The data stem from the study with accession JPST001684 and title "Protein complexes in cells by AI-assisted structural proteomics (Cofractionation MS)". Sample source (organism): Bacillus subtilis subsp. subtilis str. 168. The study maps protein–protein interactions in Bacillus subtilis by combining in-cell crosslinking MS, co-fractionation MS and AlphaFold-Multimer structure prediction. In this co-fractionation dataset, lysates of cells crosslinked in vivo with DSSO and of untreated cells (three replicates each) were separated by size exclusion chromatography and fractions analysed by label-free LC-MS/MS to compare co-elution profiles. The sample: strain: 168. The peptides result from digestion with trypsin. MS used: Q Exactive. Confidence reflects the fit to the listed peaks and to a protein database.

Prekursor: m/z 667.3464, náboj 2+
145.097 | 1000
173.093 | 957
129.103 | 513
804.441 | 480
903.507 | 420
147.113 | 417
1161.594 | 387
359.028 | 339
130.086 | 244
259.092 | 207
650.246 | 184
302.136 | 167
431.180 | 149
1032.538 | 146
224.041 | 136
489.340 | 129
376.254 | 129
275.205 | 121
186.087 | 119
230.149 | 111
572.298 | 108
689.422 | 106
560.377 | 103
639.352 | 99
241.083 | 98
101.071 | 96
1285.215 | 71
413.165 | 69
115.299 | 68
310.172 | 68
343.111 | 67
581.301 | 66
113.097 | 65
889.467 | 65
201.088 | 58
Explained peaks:
- a2, 145.097
- b2, 173.093
- y1-H2O, 129.103
- y7, 804.441
- y8, 903.507
- y1, 147.113
- y10, 1161.594
- y1-NH3, 130.086
- internal EE, 259.092
- b3, 302.136
- b4, 431.180
- y9, 1032.538
- y4, 489.340
- y3, 376.254
- y2, 275.205
- internal TK, 230.149
- y10-H2O++, 572.298
- y6, 689.422
- y5, 560.377
- internal EE-H2O, 241.083
- b4-H2O, 413.165
- y10++, 581.301
- internal AE, 201.088
Best match: TAEEVDEALTKK, almost certain, 99%
Molecular formula: C56H96N14O23 | Mass error: +0.7 ppm | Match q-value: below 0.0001 | Measured neutral mass: 1332.678 Da | Residues the ladder does not order: T1-A2